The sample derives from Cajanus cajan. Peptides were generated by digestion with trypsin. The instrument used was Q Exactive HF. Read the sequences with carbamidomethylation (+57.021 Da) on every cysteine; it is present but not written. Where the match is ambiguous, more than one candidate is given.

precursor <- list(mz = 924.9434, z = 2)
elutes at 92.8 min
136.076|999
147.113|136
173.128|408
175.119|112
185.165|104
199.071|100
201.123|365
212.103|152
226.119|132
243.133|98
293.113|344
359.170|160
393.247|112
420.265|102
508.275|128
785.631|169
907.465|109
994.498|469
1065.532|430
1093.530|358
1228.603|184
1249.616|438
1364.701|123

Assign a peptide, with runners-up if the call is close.
SLYEQYASWNVDFVK
Est. probability: 0.99

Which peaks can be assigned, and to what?
immonium Y (136.076), y1+ (147.113), a2+ (173.128), b2+ (201.123), int YE (293.113), y3+ (393.247), y4+ (508.275), y7+ (907.465), y8+ (994.498), y9+ (1065.532), y10+ (1228.603)

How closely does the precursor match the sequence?
The mass error is -0.4 ppm, as the calculated m/z is 924.9438.

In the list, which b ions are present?
b2.

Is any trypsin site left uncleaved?
None were missed.